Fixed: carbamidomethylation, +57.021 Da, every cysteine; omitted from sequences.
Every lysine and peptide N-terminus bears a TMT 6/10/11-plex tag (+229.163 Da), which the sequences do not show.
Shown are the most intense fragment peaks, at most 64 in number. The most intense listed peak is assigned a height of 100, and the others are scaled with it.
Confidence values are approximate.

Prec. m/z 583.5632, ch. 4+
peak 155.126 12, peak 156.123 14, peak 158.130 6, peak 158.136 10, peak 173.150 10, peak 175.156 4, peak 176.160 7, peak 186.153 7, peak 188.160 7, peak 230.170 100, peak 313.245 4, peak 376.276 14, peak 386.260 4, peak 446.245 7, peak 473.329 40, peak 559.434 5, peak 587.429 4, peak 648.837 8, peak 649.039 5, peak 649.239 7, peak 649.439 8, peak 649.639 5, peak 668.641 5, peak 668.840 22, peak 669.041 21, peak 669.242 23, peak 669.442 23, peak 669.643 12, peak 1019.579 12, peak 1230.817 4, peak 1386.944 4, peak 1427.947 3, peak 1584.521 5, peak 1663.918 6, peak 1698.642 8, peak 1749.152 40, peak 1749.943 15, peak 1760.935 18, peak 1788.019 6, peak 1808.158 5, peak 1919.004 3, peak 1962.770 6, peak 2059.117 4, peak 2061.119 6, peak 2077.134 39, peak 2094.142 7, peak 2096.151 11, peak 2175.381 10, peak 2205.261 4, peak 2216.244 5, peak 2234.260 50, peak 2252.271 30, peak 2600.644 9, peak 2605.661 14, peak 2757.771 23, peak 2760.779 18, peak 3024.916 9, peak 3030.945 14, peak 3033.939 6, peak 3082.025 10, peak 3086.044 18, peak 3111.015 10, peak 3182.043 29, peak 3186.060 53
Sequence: TDSEKPFRGSQS(+79.97)PK
Match probability: 75%
Next best: TDSEKPFRGS(+79.97)QSPK, 10%
Species: Homo sapiens
Measured neutral mass: 2330.224 Da
Interpreted peaks, taking the likeliest candidate: 230.170 tag ion | 473.329 y(2) | 1760.935 b(12)-H3PO4 | 376.276 y(1) | 1019.579 b(5) | 446.245 b(2) | 1788.019 y(12)-H3PO4

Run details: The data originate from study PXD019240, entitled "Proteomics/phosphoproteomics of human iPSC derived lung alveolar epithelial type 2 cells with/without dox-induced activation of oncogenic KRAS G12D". The sample comes from Homo sapiens. Recorded for this sample: strain: iPSC line with NKX2-1 GFP and SFTPC tdTomato reporters; material: iPSC-derived alveolar epithelial type 2 cells; genotype: doxycycline-inducible KRAS G12D in AAVS1; extract: phosphopeptide enrichment; tmt mix: doxycycline vs vehicle. Proteins were cut into peptides with trypsin. The measurements were made on Q Exactive HF-X. Fragment peaks have been charge-reduced to 1+ wherever their charge could be determined.